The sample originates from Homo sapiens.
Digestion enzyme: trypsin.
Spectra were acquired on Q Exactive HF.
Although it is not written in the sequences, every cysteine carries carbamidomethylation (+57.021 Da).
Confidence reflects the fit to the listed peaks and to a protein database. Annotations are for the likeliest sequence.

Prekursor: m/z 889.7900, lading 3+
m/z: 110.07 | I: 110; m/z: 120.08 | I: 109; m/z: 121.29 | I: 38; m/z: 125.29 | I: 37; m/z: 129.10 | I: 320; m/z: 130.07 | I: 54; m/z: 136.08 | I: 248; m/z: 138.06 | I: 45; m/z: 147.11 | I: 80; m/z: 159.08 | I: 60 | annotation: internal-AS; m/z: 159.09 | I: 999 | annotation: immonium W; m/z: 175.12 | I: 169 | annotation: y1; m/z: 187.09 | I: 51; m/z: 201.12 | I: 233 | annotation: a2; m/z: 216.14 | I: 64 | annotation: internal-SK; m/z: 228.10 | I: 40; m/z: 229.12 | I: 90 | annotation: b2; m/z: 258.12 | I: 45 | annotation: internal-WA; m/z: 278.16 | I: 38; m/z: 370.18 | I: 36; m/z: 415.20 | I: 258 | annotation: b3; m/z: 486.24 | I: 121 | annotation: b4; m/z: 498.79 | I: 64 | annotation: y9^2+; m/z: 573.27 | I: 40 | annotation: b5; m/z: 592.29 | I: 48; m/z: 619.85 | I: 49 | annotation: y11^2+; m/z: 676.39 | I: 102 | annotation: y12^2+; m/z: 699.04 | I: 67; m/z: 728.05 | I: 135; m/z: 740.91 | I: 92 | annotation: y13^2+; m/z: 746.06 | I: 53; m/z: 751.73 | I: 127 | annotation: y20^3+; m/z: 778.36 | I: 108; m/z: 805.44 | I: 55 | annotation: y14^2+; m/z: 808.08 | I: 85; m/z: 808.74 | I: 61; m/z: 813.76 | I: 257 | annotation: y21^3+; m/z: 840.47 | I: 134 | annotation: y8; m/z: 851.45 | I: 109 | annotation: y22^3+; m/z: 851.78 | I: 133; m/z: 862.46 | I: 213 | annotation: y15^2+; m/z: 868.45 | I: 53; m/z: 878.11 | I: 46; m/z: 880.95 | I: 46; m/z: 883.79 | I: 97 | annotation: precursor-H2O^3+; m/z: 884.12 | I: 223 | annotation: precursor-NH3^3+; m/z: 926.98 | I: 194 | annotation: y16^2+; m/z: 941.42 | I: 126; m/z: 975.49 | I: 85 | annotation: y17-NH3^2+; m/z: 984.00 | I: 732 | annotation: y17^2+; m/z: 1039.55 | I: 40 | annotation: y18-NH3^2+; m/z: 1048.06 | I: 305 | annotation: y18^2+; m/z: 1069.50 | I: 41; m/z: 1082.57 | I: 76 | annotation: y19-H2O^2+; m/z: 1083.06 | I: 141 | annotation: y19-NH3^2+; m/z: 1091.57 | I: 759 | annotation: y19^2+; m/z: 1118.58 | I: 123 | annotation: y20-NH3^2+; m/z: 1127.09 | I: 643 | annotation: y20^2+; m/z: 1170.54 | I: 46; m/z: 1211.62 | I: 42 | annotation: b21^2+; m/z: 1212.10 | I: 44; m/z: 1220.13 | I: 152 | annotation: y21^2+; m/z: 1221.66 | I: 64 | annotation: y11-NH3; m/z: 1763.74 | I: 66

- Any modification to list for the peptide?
  Negative.

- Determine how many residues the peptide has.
  It has 23 residues.

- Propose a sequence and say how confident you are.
  DLWASKNENEEILERPAQLANAR, high, 99%